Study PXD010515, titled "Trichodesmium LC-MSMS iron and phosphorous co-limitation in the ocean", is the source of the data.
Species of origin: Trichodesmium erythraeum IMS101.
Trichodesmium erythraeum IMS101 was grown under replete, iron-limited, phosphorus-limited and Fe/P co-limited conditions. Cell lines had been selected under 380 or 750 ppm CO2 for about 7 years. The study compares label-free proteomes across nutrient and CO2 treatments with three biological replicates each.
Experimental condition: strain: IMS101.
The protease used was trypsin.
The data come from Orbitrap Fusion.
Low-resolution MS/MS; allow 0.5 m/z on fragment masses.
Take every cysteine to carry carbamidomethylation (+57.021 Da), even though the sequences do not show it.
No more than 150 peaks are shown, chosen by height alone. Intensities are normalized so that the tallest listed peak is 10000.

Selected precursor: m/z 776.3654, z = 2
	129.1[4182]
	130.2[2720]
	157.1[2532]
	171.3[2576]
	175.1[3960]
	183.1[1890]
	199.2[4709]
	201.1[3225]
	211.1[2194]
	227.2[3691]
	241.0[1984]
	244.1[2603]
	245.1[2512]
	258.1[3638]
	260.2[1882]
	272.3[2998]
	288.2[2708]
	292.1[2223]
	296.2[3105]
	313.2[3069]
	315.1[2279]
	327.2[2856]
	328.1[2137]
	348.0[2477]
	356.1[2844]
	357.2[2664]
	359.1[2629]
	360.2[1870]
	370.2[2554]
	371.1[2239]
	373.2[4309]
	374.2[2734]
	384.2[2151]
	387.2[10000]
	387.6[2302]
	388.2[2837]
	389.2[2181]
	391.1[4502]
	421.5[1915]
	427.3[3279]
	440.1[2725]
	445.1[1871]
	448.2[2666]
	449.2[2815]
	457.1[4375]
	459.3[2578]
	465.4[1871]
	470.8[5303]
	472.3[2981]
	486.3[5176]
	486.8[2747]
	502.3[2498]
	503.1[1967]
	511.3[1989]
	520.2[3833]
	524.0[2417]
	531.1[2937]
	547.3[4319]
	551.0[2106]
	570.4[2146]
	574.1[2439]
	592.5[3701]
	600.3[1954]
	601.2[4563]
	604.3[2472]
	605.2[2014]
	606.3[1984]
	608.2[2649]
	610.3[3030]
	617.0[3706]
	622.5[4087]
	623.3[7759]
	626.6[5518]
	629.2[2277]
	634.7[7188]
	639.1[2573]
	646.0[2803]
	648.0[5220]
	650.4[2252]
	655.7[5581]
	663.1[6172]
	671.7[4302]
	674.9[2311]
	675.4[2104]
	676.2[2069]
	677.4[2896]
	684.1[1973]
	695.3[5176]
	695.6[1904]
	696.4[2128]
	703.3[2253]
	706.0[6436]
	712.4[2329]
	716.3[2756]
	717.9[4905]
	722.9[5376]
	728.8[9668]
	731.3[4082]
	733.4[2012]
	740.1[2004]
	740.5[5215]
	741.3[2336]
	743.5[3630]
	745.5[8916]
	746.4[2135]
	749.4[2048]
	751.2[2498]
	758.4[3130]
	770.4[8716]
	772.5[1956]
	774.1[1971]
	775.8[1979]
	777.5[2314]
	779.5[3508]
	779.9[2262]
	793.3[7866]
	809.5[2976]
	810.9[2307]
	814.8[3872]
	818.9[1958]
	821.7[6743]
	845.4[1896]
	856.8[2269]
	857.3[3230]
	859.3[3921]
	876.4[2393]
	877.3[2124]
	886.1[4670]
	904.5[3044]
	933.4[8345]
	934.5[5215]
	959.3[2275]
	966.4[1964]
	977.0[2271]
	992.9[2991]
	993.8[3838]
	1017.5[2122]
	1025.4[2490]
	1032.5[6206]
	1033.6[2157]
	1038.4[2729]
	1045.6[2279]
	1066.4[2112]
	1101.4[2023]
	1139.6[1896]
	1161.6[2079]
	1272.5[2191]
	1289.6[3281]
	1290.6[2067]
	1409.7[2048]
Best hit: FDQEVYFHVPDR (0.99)
Monoisotopic mass: 1550.7154 Da
Precursor error: +0.6 ppm
Bond coverage: 9 of 11
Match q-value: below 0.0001
From protein: Vesicle-fusing ATPase (Tery_2337, Q112L7)
Ion assignments:
175.1 y1
387.2 y3
391.1 b3
486.3 y4
520.2 b4
623.3 y5
770.4 y6
933.4 y7
934.5 y7 M+1
1032.5 y8
1033.6 y8 M+1
1066.4 b8
1161.6 y9
1289.6 y10
1290.6 y10 M+1